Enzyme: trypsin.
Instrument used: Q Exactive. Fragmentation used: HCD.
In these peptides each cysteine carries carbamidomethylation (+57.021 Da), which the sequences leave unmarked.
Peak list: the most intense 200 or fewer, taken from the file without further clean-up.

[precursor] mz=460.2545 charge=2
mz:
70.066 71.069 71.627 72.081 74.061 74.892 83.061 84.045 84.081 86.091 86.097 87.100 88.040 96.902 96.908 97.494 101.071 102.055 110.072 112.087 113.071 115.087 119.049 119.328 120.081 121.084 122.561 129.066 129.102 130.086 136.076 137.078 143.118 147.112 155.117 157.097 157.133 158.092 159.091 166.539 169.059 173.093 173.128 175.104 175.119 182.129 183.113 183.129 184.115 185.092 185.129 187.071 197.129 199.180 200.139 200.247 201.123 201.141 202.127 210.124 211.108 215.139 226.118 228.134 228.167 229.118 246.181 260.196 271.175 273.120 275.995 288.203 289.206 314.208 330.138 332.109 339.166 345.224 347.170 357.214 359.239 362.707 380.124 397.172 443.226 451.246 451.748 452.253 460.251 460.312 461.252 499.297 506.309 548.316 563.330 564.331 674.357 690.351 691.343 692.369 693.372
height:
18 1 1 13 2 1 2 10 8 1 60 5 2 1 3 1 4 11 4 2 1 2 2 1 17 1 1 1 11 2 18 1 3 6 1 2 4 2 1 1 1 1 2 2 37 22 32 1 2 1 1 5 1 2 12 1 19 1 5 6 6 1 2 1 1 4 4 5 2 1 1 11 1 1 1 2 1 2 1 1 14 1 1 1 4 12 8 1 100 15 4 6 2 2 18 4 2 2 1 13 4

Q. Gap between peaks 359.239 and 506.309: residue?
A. The interval measures 147.070 and matches phenylalanine (F), residue mass 147.068.

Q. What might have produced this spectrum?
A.
1. QVEGFAIR [very strong, 99%]

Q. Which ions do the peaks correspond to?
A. precursor++ 460.251, Imm-L/I 86.097, y1 175.119, int. VE-CO 201.123, y5 563.330, Imm-F 120.081, y3 359.239, Imm-V 72.081, y6 692.369, a2 200.139, precursor-H2O++ 451.246, y2 288.203, Imm-E 102.055, Imm-E-H2O 84.045, precursor-H2O++ isotope 451.748, b2-H2O 210.124, b2-NH3 211.108, Imm-L/I isotope 87.100, int. EG 187.071, int. VE-CO isotope 202.127, int. VE 229.118, a1 101.071, y5 isotope 564.331, int. AI-CO 157.133, y6 isotope 693.372, y1-NH3 158.092, y2-NH3 271.175, y4 506.309, y6-H2O 674.357, Imm-R-NH3 112.087, a2 isotope 201.141, b4-NH3 397.172, Imm-F isotope 121.084, precursor-H2O++ 2nd isotope 452.253, b2 228.134, int. AI 185.129, int. EG-H2O 169.059, b3-H2O 339.166, y2 isotope 289.206

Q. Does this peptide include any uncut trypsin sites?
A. Zero missed sites.

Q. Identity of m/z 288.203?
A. The ion y2 gives the peak at m/z 288.203; it corresponds to the last 2 residues (IR), charge 1+.